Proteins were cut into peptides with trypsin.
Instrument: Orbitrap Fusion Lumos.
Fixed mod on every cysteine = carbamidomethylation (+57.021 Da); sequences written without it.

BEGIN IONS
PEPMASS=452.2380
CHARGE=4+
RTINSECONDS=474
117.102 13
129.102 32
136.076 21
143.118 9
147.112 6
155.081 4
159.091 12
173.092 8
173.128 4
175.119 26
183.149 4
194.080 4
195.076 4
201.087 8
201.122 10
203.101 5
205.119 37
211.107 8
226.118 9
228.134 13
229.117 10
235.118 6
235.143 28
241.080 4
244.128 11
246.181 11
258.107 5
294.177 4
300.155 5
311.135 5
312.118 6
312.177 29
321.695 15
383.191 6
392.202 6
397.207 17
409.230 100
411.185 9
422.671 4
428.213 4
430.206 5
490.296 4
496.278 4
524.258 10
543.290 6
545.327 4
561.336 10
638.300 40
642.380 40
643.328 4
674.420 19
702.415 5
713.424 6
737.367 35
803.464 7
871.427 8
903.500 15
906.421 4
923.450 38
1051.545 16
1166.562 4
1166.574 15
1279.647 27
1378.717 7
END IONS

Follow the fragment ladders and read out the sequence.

Precursor neutral mass is 1804.923 Da (m/z 452.2380, charge state 4+).

The y series is read from the C-terminus and starts from water plus a proton (19.018):
y1 175.119: +156.101 = R
y2 312.177: +137.058 = H
y3 409.230: +97.053 = P
y4 524.258: +115.028 = D
y5 638.300: +114.042 = N
y6 737.367: +99.067 = V
y7 923.450: +186.083 = W
y8 1051.545: +128.095 = K
y9 1166.574: +115.029 = D
y10 1279.647: +113.073 = L/I
y11 1378.717: +99.070 = V
MH+ - last y ion: 427.21 = an unread stretch

b series, N-terminal end first, starting from the mass of a proton (1.007):
b2 228.134: +227.127 = tentatively A + R, or L/I + N, or Q + V, order unknown
b4 428.213: +200.079 = tentatively A + E, order unknown

Combined: {227.127}{200.079}VLDKWVNDPHR. These steps give only the mass of each gap. Any L could be I.

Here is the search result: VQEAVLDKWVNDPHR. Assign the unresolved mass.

VQ weighs 227.127, for the gap of 227.127.
EA weighs 200.080, for the gap of 200.079.
Peptide mass: 1804.922 Da (calculated).

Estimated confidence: 0.99
Identified fragments:
mz,ion
175.119,y1
312.177,y2
409.230,y3
205.119,y3^2
524.258,y4
638.300,y5
737.367,y6
923.450,y7
1051.545,y8
1166.574,y9
1279.647,y10
1378.717,y11
228.134,b2
428.213,b4
392.202,y3-17
906.421,y7-17
211.107,b2-17
411.185,b4-17
173.092,EA-28 internal
201.087,EA internal
201.122,LD-28 internal
229.117,LD internal
235.118,PH internal
244.128,DK internal
258.107,QE internal
300.155,EAV internal
430.206,DKW internal
543.290,LDKW internal
159.091,W immonium